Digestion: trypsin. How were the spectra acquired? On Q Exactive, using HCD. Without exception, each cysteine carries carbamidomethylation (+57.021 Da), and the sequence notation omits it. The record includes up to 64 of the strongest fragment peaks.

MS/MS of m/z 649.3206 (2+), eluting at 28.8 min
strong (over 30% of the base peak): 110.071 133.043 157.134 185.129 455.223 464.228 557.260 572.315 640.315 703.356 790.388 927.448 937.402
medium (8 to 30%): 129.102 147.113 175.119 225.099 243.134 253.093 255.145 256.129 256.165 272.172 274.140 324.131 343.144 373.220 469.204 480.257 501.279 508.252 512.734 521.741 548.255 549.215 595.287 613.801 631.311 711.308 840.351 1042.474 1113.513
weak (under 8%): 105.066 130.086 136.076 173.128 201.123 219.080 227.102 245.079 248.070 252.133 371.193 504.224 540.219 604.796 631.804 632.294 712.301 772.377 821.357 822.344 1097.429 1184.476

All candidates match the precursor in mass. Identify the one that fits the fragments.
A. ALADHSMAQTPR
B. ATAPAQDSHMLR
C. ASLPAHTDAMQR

A - ALADHSMAQTPR.

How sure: 99%
Interpreted peaks:
m/z 790.388: y7
m/z 464.228: y8 2+
m/z 185.129: b2
m/z 157.134: a2
m/z 557.260: y10 2+
m/z 703.356: y6
m/z 927.448: y8
m/z 640.315: prec-H2O 2+
m/z 110.071: immonium H
m/z 572.315: y5
m/z 455.223: y8-H2O 2+
m/z 521.741: y9 2+
m/z 175.119: y1
m/z 272.172: y2
m/z 480.257: a5
m/z 1113.513: y10
m/z 1042.474: y9
m/z 548.255: y10-H2O 2+
m/z 613.801: y11 2+
m/z 508.252: b5
m/z 373.220: y3
m/z 255.145: y2-NH3
m/z 253.093: int. DH
m/z 225.099: int. HS
m/z 595.287: b6
m/z 501.279: y4
m/z 324.131: int. ADH
m/z 512.734: y9-H2O 2+
m/z 256.165: b3
m/z 371.193: b4
m/z 604.796: y11-H2O 2+
m/z 772.377: y7-H2O
m/z 219.080: int. SM